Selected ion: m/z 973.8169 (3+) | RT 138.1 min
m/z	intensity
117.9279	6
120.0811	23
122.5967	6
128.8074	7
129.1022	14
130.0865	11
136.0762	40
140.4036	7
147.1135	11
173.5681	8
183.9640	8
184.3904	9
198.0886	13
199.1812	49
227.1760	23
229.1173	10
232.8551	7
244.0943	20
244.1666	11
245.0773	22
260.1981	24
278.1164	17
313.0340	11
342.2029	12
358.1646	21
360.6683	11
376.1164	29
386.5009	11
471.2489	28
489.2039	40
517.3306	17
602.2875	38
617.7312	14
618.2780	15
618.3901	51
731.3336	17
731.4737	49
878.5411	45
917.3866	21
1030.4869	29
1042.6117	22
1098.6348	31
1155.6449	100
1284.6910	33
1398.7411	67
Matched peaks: [(120.0811, "F immonium"), (129.1022, "y1-H2O+"), (130.0865, "y1-NH3+"), (136.0762, "Y immonium"), (147.1135, "y1+"), (199.1812, "a2+"), (227.1760, "b2+"), (244.0943, "internal-NE"), (245.0773, "internal-DE"), (260.1981, "y2+"), (278.1164, "internal-YN"), (342.2029, "b3+"), (358.1646, "internal-IDE"), (376.1164, "internal-DEM"), (471.2489, "b4+"), (489.2039, "internal-IDEM"), (517.3306, "y5+"), (602.2875, "b5+"), (618.3901, "y6+"), (731.4737, "y7+"), (878.5411, "y8+"), (1030.4869, "b9+"), (1098.6348, "y10+"), (1155.6449, "y11+"), (1284.6910, "y12+"), (1398.7411, "y13+")]
Top hit: IIDEMIEDAYNTLNEGGYFITSGIIK
Certainty: 99%
Elemental formula: C131H203N29O44S; Calculated mass: 2918.4259 Da; Mass error: +1.0 ppm; Share of listed intensity explained: 80%; Neutral mass: 2918.429 Da; Order taken from the database: I6-A9, Y10-L13, G17-Y18, S22-I24

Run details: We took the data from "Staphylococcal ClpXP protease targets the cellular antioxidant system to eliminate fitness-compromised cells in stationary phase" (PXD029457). The biological material was derived from Staphylococcus aureus. For digestion, trypsin was used. Acquired on Orbitrap Fusion Lumos.